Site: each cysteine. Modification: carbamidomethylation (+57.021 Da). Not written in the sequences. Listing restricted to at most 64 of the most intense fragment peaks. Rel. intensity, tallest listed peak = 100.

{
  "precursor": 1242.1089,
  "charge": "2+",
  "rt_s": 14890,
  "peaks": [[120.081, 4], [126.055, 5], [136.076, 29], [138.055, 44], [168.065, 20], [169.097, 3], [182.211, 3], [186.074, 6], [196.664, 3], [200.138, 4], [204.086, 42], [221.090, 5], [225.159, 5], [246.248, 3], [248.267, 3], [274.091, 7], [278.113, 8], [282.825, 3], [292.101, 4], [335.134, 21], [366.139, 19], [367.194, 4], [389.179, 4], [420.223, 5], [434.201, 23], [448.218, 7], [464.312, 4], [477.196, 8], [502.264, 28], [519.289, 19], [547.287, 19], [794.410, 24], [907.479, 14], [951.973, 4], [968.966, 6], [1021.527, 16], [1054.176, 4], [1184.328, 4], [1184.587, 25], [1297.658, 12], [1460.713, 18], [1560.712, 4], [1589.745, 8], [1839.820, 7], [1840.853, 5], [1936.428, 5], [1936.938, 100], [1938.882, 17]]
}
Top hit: VGYNLPSYEYLYNLGDQYALK
Conf.: 0.90
Modifications: none | Molecular formula: C117H167N25O35 | Error: -1.0 ppm | From protein: Dolichyl-diphosphooligosaccharide--protein glycosyltransferase subunit 1 (RPN1, P04843) | Species: Homo sapiens | Order taken from the database: V1-N4, P6-Y8, G15-K21
Explained peaks: 136.076 is immonium Y | 221.090 is internal GY | 278.113 is internal YN | 335.134 is internal GYN | 434.201 is b4+ | 448.218 is internal GYNL | 477.196 is internal PSYE | 519.289 is a5+ | 547.287 is b5+ | 794.410 is y7+ | 907.479 is y8+ | 968.966 is y16++ | 1021.527 is y9+ | 1184.587 is y10+ | 1297.658 is y11+ | 1460.713 is y12+ | 1589.745 is y13+ | 1936.938 is y16+

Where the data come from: Sampled organism(s): Homo sapiens. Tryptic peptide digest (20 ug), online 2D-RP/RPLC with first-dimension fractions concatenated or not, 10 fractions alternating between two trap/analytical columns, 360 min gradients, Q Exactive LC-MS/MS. Sample details: fraction: 04. For these spectra the fragmentation method was HCD.